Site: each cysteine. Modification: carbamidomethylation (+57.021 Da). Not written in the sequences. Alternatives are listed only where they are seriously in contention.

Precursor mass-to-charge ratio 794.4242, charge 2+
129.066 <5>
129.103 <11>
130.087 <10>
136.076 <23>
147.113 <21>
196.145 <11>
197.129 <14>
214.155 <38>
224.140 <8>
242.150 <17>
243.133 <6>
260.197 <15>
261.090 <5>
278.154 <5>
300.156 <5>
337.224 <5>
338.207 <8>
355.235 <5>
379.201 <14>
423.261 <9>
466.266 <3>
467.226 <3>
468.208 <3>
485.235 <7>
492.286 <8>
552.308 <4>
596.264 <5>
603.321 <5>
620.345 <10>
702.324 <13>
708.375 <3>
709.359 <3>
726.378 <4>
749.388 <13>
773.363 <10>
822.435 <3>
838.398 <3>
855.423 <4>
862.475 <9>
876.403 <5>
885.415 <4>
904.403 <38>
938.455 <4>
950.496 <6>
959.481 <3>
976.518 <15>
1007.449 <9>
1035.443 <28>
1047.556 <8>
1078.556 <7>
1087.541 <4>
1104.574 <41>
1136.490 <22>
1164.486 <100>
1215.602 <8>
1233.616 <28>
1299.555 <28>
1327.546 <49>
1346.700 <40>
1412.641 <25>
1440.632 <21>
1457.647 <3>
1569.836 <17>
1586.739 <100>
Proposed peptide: QILEGANLEQITMK, probability 99%
Modifications: none | Matched intensity: 39% | Bonds covered: 12 of 13 | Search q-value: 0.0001
Peak labels: 129.103 (y1-18), 130.087 (y1-17), 147.113 (y1), 214.155 (a2), 224.140 (b2-18), 242.150 (b2), 278.154 (y2), 300.156 (internal LEG), 337.224 (b3-18), 338.207 (b3-17), 355.235 (b3), 379.201 (y3), 466.266 (b4-18), 485.235 (internal NLEQ), 492.286 (y4), 603.321 (y5-17), 620.345 (y5), 708.375 (b7-18), 709.359 (b7-17), 726.378 (b7), 749.388 (y6), 822.435 (b8-17), 862.475 (y7), 950.496 (b9-18), 959.481 (y8-17), 976.518 (y8), 1047.556 (y9), 1078.556 (b10-18), 1087.541 (y10-17), 1104.574 (y10), 1215.602 (y11-18), 1233.616 (y11), 1346.700 (y12)

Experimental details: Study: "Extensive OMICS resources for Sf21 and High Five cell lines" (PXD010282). The study covers Spodoptera frugiperda and Trichoplusia ni. Conditions of this sample: strain: High Five; material: cells; extract: tryptic peptides, high pH reversed-phase prefractionated; method: MaxQuant Andromeda peak list, HCD FTMS. Peptides were generated by digestion with trypsin. Multiply charged fragments may be listed at their singly charged m/z, since the data were charge-deconvoluted.